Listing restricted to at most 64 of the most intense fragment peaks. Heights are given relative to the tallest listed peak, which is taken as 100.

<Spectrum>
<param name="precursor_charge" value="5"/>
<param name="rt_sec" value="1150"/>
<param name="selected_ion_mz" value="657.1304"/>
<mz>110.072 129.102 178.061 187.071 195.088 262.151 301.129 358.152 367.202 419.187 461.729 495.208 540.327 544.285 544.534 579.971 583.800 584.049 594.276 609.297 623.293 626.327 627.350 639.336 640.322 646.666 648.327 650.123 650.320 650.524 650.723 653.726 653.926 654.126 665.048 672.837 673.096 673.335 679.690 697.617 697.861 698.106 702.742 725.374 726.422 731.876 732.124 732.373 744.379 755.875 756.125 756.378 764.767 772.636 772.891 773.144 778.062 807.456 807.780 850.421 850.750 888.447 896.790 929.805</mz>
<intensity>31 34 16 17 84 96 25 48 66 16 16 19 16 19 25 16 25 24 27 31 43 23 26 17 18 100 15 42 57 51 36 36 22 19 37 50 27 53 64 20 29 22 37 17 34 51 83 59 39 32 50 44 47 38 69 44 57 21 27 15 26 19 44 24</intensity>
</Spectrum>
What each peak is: y2+ +SR 262.151 | y6++ 367.202 | y15+++ 579.971 | y17+++ +AE 646.666 | y18+++ +V 679.690 | y19+++ +H 725.374 | y20+++ +G 744.379 | y21+++ +T 778.062 | y25+++ 896.790 | y26+++ +V 929.805 | b2+ +GH 195.088 | b3+ +Y 358.152 | b4+ +H 495.208 | b5+ +V 594.276 | b8++ +GEG 419.187 | b12++ 623.293 | b24+++ 850.421 | p-NH3^5 653.726 | immonium H 110.072 | p-NH3^5 isotope 653.926 | p-NH3^5 2nd isotope 654.126 | b24+++ isotope 850.750
Top candidate: GHYHVGEGITGHVAETGRPHVIEDISRDSR
Confidence: 0.90
Precursor mass error: +2.1 ppm; Cleavages seen: 13 of 29; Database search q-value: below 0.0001; From protein: Transcriptional regulator, NifA subfamily, Fis Family (Amuc_0366, B2UMZ9); Protein positions: 74-103; Protein's organism: Akkermansia muciniphila; Measured neutral mass: 3280.616 Da; Order not shown by the fragments: G1-H2, G6-G8, A14-E15, T16-D24, I25-D28, S29-R30

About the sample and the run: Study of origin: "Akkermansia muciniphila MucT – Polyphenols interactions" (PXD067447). Species of origin: Akkermansia muciniphila ATCC BAA-835. Recorded for this sample: strain: MucT (ATCC BAA-835); material: cells; medium: basal medium; treatment: vehicle control; time: 21 h. Protein digestion was performed with trypsin. Spectra were acquired by HCD fragmentation; the instrument was Orbitrap Exploris 480.